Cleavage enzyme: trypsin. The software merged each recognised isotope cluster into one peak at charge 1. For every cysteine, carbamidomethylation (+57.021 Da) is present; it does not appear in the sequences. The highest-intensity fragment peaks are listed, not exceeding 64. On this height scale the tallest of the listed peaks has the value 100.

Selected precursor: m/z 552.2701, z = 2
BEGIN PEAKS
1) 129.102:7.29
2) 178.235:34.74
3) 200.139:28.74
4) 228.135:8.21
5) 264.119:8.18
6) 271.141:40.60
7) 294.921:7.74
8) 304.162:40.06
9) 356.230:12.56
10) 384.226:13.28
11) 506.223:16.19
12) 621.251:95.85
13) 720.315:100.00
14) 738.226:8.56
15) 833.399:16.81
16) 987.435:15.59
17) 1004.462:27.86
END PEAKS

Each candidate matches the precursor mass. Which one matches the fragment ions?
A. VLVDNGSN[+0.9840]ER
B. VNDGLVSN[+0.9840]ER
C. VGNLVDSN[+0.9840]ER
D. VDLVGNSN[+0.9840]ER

C, sequence VGNLVDSN[+0.9840]ER. Count of matched b and y ions: 3 for A, 3 for B, 8 for C and 3 for D.

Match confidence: high
Annotation: y2 (304.16), y4 (506.22), y5 (621.25), y6 (720.32), y7 (833.40), y9 (1004.46), b3 (271.14), b4 (384.23), y9-NH3 (987.44), a2 (129.10), a4 (356.23), int(NL-CO) (200.14), int(NL) (228.14)